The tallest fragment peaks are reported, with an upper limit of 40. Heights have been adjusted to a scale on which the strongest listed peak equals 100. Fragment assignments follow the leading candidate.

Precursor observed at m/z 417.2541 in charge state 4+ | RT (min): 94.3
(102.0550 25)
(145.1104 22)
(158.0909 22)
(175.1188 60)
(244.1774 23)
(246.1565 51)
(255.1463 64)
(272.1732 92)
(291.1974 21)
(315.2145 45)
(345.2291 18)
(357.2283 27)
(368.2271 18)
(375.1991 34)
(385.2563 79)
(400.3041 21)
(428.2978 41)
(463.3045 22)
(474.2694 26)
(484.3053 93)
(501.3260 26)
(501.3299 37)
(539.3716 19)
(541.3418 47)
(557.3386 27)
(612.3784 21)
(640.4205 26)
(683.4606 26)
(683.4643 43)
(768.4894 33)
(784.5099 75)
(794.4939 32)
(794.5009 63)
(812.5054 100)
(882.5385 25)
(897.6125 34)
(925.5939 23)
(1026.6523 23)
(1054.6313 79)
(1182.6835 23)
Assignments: 175.1188: y1; 272.1732: y2; 385.2563: y3; 541.3418: y5; 612.3784: y6; 246.1565: b1; 345.2291: b2; 501.3260: b3; 812.5054: b6; 925.5939: b7; 463.3045: b7^2; 1054.6313: b8; 1182.6835: b10; 158.0909: y1-NH3; 255.1463: y2-NH3; 368.2271: y3-NH3; 484.3053: b3-NH3; 794.5009: b6-H2O; 784.5099: a6; 102.0550: E immonium; 145.1104: whole tag
Interpretation: [+144.1021]-TVRPITIEAGVLPR
Conf.: secure, 99%
Modified residues: an iTRAQ 4-plex tag on the N-terminus
Precursor mass error: -11.2 ppm
Backbone bonds with an ion: 11 of 13
Taxon: Acidithiobacillus ferrooxidans
Neutral mass: 1664.987 Da
Residues the ladder does not order: P4-T6

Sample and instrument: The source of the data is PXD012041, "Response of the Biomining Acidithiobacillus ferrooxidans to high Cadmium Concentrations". The sample originates from Acidithiobacillus ferrooxidans ATCC 53993. Recorded for this sample: strain: ATCC 53993; material: cells; itraq mix: control (114), adapted to 100 mM CdSO4 (115), 60 min shock in 75 mM CdSO4 (116). Digestion enzyme: trypsin. Analysis was carried out on TripleTOF 5600.